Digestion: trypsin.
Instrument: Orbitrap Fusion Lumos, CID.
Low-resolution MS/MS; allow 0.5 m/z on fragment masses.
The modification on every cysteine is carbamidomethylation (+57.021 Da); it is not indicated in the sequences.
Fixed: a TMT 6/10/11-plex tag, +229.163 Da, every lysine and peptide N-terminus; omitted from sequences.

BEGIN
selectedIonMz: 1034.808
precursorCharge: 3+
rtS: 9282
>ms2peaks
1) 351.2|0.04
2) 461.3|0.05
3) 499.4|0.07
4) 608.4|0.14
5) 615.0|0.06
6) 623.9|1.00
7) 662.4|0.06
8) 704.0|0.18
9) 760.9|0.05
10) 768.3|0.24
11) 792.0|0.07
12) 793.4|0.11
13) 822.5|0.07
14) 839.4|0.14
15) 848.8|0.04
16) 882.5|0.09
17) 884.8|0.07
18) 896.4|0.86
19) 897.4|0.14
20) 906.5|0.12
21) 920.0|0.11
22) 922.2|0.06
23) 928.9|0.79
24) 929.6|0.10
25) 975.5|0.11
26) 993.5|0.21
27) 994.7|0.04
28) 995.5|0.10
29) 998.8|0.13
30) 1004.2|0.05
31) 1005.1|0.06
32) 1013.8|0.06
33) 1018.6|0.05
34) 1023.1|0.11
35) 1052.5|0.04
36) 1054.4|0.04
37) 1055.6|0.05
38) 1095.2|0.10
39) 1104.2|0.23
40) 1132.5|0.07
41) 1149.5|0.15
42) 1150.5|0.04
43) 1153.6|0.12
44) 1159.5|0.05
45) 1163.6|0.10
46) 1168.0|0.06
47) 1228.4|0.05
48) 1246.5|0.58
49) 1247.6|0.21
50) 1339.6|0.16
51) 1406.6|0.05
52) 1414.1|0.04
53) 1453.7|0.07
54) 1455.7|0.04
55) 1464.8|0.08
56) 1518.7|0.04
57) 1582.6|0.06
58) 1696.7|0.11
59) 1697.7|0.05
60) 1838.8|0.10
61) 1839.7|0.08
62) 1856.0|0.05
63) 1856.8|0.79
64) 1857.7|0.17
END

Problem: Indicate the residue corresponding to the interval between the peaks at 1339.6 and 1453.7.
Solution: The two peaks differ by 114.1; this matches asparagine (N), residue mass 114.0.

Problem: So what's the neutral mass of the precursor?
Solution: Neutral mass: 3101.402 Da; formula: (m/z − 1.00728) × 3.

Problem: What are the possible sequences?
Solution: GLVYMSICGENENCPPGVGACFGQTR
How sure: 99%
Lower-ranked matches: none

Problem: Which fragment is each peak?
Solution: y12++ 623.9, y8 896.4, b14 1856.8, b14++ 928.9, y12 1246.5, y6 768.3, b18++ 1104.2, y12 isotope 1247.6, b7 993.5, y13++ 704.0, b14 isotope 1857.7, b10 1339.6, y11 1149.5, y5 608.4, y7 839.4, y8 isotope 897.4, b8 1153.6, b14-H2O++ 920.0, b5 793.4, y18++ or b7-H2O 975.5, b13 1696.7, y9 995.5, b14-H2O 1838.8, b18-H2O++ 1095.2, y16++ 882.5, b25++ 1464.8, b3 499.4, b11 1453.7, b12 1582.6, b4 662.4, b20++ 1168.0, y14++ 760.9, y19++ 1055.6, y4 461.3, b13 isotope 1697.7, y13 1406.6, b24++ 1414.1, y11 isotope 1150.5, y10 1052.5, b7 isotope 994.7, b17++ 1054.4, b25-H2O++ 1455.7

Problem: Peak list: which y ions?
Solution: y4, y5, y6, y7, y8, y9, y10, y11, y12, y13, y14, y16 and y19.